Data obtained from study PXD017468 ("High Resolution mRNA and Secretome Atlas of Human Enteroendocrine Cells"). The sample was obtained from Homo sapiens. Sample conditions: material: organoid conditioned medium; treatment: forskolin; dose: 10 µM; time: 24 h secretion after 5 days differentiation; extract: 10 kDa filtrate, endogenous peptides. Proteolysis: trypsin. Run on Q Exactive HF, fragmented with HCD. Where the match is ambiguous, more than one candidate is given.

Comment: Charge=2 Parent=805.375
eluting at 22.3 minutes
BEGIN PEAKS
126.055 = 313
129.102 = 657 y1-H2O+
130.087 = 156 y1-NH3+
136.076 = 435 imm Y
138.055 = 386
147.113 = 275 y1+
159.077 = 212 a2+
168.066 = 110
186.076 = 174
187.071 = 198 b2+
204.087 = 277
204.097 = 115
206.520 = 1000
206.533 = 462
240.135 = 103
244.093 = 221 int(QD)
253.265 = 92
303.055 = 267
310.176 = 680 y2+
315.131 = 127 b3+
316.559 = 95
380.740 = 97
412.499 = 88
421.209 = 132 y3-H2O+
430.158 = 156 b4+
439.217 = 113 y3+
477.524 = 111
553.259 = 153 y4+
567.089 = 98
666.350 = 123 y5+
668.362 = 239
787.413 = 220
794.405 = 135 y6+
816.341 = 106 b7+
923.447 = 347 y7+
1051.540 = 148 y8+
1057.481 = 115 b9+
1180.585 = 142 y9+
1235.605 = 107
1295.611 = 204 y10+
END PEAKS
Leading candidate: DAQDEKEQLNEYK
How sure: high, 99%
Other contenders: -
Chemical formula: C67H104N18O28; Theoretical neutral mass: 1608.7267 Da; Protein match: Plectin (PLEC, Q15149); Species: Homo sapiens; Observed mass: 1608.735 Da